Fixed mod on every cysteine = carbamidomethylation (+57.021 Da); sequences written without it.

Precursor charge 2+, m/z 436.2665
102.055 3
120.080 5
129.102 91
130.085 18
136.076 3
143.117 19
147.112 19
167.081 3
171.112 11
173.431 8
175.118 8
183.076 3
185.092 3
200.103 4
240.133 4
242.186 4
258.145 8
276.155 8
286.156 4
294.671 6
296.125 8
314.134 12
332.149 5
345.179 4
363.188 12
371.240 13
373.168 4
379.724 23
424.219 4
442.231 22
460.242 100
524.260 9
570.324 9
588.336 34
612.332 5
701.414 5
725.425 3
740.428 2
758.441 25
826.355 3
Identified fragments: 102.055 [immonium E], 129.102 [y1-H2O], 130.085 [y1-NH3], 143.117 [a2], 147.112 [y1], 167.081 [int(PS-H2O)], 171.112 [b2], 185.092 [int(PS)], 242.186 [int(IK)], 258.145 [y2-H2O], 276.155 [y2], 286.156 [y5-NH3(2+)], 294.671 [y5(2+)], 296.125 [int(PSE-H2O)], 314.134 [int(PSE)], 345.179 [y3-H2O], 363.188 [y3], 379.724 [y7(2+)], 442.231 [y4-H2O], 460.242 [y4], 570.324 [y5-H2O], 588.336 [y5], 701.414 [y6], 725.425 [b7], 740.428 [y7-H2O], 758.441 [y7]
Sequences that fit:
1. LGIKPSEK: 99%
Monoisotopic mass: 870.5175 Da
Error: +1.1 ppm
Explained intensity: 85%
Species: Fusobacterium nucleatum
Observed mass: 870.518 Da
Stretches of unproven order: none

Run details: Sample species: Fusobacterium nucleatum subsp. nucleatum ATCC 23726. Protease for the digest: trypsin. These are HCD spectra acquired on Orbitrap Fusion.